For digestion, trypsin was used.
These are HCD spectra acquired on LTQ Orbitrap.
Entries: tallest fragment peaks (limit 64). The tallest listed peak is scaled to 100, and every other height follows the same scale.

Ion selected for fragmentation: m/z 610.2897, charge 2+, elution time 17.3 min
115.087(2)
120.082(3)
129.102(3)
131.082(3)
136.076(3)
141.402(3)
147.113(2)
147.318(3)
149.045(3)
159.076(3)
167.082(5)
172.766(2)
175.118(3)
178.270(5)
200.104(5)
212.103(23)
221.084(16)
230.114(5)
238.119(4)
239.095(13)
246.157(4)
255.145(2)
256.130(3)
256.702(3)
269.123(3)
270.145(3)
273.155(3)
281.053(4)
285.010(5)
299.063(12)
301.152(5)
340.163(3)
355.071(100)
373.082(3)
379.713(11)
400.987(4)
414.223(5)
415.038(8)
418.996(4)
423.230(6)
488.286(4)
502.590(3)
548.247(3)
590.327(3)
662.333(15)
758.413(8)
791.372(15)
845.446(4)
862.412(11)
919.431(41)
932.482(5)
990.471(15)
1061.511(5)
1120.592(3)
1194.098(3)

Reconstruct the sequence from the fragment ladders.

The precursor at m/z 610.2897, charge 2+, has a neutral mass of 1218.565 Da.

Reading from the C-terminal end, the y series starts at water plus a proton (19.018):
y1 175.118: +156.100 = R
y2 246.157: +71.039 = A
y4 488.286: +242.129 = maybe E + L/I, or K + N; order not shown
y? 662.333: +174.047 = tentatively S + S
y? 791.372: +129.039 = E
y? 862.412: +71.040 = A
y? 919.431: +57.019 = G
y? 990.471: +71.040 = A
y? 1061.511: +71.040 = A
Last y ion to whole peptide (MH+): 158.06 = maybe A + S, or G + T; order not shown

b series | from N-terminus | start H+ (1.007):
b2 159.076: +158.069 = maybe A + S, or G + T; order not shown
b3 230.114: +71.038 = A
b4 301.152: +71.038 = A

These singly charged ions give only part of the sequence: <158.069>AAGAE<174.047><242.129>AR.

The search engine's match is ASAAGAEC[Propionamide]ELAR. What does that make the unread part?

Gap 158.069 -> AS (158.069)
Gap 174.047 -> C[Propionamide] (174.046)
Gap 242.129 -> EL (242.127)
Its calculated mass is 1218.566 Da, and the precursor gives 1218.565.

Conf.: fairly confident, 90%
What each peak is: 919.431: y8; 212.103: b3-H2O; 791.372: y6; 990.471: y9; 662.333: y5; 862.412: y7; 1061.511: y10; 200.104: int AAG; 230.114: b3; 301.152: b4; 246.157: y2; 488.286: y4; 175.118: y1; 340.163: b5-H2O; 159.076: b2; 273.155: a4; 131.082: a2